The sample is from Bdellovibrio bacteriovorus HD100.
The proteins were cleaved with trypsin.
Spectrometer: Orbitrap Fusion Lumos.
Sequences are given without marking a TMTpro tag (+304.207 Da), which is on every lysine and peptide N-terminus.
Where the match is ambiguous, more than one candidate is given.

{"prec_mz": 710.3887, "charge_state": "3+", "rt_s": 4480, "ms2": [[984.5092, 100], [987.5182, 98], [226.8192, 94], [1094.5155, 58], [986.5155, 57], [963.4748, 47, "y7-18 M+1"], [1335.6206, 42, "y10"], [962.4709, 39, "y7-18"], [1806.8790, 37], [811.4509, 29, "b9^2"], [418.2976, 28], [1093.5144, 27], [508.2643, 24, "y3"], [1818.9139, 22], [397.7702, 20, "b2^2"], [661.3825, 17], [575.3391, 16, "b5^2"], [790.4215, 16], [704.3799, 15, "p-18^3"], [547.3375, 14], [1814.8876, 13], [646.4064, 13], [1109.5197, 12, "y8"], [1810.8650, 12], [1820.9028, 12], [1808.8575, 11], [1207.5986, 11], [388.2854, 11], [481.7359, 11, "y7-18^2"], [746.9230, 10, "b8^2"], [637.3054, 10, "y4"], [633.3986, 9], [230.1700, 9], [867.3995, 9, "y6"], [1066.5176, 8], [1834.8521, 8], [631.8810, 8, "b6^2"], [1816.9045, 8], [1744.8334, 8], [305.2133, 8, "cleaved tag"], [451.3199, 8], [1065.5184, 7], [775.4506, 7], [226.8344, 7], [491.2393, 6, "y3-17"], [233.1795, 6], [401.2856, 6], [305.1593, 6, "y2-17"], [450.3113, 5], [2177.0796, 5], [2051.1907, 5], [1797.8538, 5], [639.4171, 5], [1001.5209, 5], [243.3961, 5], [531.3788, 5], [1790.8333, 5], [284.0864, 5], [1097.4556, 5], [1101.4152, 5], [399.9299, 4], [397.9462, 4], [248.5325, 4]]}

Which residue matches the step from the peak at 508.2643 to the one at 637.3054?
The peaks are 129.0411 apart, matching glutamate (E) with residue mass 129.0426.

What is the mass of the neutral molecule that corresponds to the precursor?
The value is 2128.144 Da, the product of (m/z − 1.00728) and 3.

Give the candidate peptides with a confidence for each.
GKPEEITEEWFR (almost certain)

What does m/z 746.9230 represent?
The signal at m/z 746.9230 corresponds to b8^2, namely the first 8 residues (GKPEEITE), charge 2+.

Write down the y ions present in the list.
y3, y4, y6, y8 and y10.

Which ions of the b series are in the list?
b2, b5, b6, b8 and b9.

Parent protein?
Phosphonates import ATP-binding protein PhnC (phnC, Q6MIP7), residues 235 to 246.